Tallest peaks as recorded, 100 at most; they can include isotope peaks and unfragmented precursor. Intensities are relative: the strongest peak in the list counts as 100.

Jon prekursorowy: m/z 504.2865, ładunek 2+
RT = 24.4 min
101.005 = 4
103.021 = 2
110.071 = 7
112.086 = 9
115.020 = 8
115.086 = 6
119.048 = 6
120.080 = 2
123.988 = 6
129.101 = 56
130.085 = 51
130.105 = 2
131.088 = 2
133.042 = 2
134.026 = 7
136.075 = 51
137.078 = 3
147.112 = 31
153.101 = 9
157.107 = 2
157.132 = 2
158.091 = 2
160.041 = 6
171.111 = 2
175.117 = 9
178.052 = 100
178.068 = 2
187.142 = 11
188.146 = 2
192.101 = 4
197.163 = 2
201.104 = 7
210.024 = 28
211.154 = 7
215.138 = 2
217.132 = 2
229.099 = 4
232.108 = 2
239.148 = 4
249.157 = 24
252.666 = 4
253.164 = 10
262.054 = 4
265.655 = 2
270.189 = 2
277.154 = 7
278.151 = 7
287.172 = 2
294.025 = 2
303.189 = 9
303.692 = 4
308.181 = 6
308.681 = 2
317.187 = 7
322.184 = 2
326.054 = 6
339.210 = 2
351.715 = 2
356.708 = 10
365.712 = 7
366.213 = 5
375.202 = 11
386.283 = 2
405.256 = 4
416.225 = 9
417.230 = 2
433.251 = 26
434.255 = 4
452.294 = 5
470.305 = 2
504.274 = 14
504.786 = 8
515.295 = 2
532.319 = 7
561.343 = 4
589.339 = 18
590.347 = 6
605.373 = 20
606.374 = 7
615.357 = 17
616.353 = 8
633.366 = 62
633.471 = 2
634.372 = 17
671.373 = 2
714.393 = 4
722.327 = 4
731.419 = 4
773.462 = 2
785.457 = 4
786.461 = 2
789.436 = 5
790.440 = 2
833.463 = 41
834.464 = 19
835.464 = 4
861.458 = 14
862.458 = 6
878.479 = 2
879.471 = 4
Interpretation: YIRVTPMK - almost certain, 98%
Calculated mass: 1006.5634 Da; Explained intensity: 60%; From protein: Large ribosomal subunit protein uL22 (rplV, Q9L0D5); Protein positions: 9-16
Peak identities: 112.086 is imm R-NH3; 129.101 is y1-H2O; 130.085 is y1-NH3; 130.105 is y1-H2O isotope; 131.088 is y1-NH3 isotope; 136.075 is imm Y; 137.078 is imm Y isotope; 147.112 is y1; 201.104 is int(PM-CO); 229.099 is int(PM); 249.157 is a2; 270.189 is int(IR); 277.154 is b2; 278.151 is y2; 308.181 is b5-H2O++; 308.681 is b5-H2O++ isotope; 317.187 is b5++; 356.708 is b6-H2O++; 365.712 is b6++; 366.213 is b6++ isotope; 375.202 is y3; 405.256 is a3; 416.225 is b3-NH3; 417.230 is b3-NH3 isotope; 433.251 is b3; 434.255 is b3 isotope; 470.305 is int(IRVT); 515.295 is b4-NH3; 532.319 is b4; 605.373 is a5; 606.374 is a5 isotope; 615.357 is b5-H2O; 633.366 is b5; 634.372 is b5 isotope; 714.393 is y6-NH3; 731.419 is y6; 833.463 is a7; 834.464 is a7 isotope; 835.464 is a7 2nd isotope; 861.458 is b7; 862.458 is b7 isotope

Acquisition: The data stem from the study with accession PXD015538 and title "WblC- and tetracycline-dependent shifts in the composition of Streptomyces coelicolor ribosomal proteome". The origin of the sample is Streptomyces coelicolor A3(2). Sample conditions: strain: A3(2); material: 70S ribosome fraction; genotype: wblC deletion mutant; treatment: tetracycline; dose: 0.25 µg/ml; time: 2 h. The peptides result from digestion with trypsin. Mass spectrometer Q Exactive, fragmentation HCD.